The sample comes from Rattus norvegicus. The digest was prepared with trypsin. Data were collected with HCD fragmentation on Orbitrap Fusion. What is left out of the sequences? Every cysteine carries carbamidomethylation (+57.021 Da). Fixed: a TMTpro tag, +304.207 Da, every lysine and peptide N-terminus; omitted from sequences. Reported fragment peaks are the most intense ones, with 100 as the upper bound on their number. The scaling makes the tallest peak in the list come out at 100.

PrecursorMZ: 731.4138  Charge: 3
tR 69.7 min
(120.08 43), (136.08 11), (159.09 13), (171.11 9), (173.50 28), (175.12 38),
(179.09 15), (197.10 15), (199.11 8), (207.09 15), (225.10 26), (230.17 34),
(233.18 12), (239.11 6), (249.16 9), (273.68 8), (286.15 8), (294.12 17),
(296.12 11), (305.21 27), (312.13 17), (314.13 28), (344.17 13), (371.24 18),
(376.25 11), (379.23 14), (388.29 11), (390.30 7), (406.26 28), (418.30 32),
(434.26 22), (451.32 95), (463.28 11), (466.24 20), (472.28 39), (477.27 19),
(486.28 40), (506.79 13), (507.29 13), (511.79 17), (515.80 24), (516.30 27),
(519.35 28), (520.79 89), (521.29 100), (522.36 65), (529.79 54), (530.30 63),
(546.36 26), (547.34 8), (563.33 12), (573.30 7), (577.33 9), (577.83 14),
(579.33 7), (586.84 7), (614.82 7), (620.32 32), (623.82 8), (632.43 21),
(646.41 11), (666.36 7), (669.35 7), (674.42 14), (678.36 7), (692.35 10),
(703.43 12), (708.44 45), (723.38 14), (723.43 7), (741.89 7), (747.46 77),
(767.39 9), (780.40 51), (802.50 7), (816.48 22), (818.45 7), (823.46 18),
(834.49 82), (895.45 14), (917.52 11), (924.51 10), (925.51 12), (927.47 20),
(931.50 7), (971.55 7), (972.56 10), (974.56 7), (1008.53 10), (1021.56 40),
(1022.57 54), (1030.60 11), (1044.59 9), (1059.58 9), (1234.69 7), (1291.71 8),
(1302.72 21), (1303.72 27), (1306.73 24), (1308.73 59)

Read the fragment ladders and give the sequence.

Precursor record: m/z 731.4138 | charge 3+ | neutral mass 2191.220 Da.

The y ladder begins at 19.018 (water plus a proton) and is read from the C-terminus:
y1 451.32: +432.30 = K(+304.21)
y2 522.36: +71.04 = A
y3 708.44: +186.08 = W
y4 823.46: +115.02 = D
y5 924.51: +101.05 = T
y6 1021.56: +97.05 = P
Interval from the last y ion to the full peptide (MH+): 1170.67 = unidentified residues

b series | from N-terminus | start H+ (1.007):
b1 406.26: +405.25 = T with the terminal +304.21
b2 519.35: +113.09 = L/I
b3 632.43: +113.08 = L/I
b4 747.46: +115.03 = D
b5 834.49: +87.03 = S
b6 971.55: +137.06 = H

Between the cleavages of b 971.55 and y 1021.56, by the precursor mass: 200.12 = possibly L/I + S, or T + V (order not shown)

What the steps support is TLLDSH(200.12 Da)PTDWAK; they leave the rest open. L is written for L/I.

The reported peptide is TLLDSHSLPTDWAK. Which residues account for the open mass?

200.12 = SL (calculated 200.116)
Calculated mass 2191.213 Da; observed 2191.220 Da.

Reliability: very strong
Peaks accounted for: 159.09 imm(W), 294.12 SHS-H2O internal, 296.12 PTD-H2O internal, 305.21 intact tag, 312.13 SHS internal, 314.13 PTD internal, 406.26 b1, 451.32 y1, 477.27 b6-H2O++, 486.28 b6++, 519.35 b2, 520.79 b7-H2O++, 521.29 b7-H2O++ isotope, 522.36 y2, 529.79 b7++, 530.30 b7++ isotope, 577.33 b8-H2O++, 632.43 b3, 708.44 y3, 747.46 b4, 816.48 b5-H2O, 823.46 y4, 834.49 b5, 924.51 y5, 925.51 y5 isotope, 971.55 b6, 1021.56 y6